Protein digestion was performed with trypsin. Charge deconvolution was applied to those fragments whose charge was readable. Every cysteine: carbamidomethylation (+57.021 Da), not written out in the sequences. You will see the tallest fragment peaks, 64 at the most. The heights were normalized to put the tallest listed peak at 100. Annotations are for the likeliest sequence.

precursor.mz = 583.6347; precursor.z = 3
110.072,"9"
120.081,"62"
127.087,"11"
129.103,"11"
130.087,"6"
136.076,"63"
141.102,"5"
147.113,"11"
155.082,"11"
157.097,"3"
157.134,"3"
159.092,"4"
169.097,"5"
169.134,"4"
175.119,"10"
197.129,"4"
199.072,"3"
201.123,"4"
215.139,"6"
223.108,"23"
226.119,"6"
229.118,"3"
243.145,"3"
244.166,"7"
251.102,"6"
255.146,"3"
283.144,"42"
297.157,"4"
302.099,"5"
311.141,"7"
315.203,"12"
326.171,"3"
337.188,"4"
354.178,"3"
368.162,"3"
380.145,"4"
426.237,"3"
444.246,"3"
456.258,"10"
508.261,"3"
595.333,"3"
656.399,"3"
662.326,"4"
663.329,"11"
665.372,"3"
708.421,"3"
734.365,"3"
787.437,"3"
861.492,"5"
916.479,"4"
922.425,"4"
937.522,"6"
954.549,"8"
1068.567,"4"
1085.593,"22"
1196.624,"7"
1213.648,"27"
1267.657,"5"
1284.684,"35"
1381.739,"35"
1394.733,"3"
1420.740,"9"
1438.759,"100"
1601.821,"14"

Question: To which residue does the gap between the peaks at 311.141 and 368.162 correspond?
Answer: The distance between the peaks is 57.021, which fits the residue mass of glycine (G), 57.021.

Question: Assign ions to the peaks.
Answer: 120.081 (imm. F) | 127.087 (internal GP-CO) | 136.076 (imm. Y) | 141.102 (internal PA-CO) | 155.082 (internal GP) | 169.097 (internal PA) | 175.119 (y1) | 226.119 (internal GPA) | 255.146 (y2-NH3) | 283.144 (a2) | 297.157 (internal PAQ) | 311.141 (b2) | 354.178 (internal GPAQ) | 368.162 (b3) | 456.258 (y4) | 595.333 (y5-NH3) | 708.421 (y6-NH3) | 937.522 (y8-NH3) | 954.549 (y8) | 1068.567 (y9-NH3) | 1085.593 (y9) | 1196.624 (y10-NH3) | 1213.648 (y10) | 1267.657 (y11-NH3) | 1284.684 (y11) | 1381.739 (y12) | 1420.740 (y13-H2O) | 1438.759 (y13) | 1601.821 (y14)

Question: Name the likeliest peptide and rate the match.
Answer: FYGPAQMTQIRPSPR (confidence 99%)

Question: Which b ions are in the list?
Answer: b2 and b3.

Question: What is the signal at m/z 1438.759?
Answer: Ion y13 is the peak at m/z 1438.759: the last 13 residues (GPAQMTQIRPSPR), charge 1+.

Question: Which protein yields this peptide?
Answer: Polyadenylate-binding protein (LOC118279494, A0A2H1W6T4, Spodoptera frugiperda), residues 419 to 433 (shared; other genes: 1).

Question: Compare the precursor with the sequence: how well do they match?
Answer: Since the calculated m/z is 583.6349, the error works out to -0.3 ppm.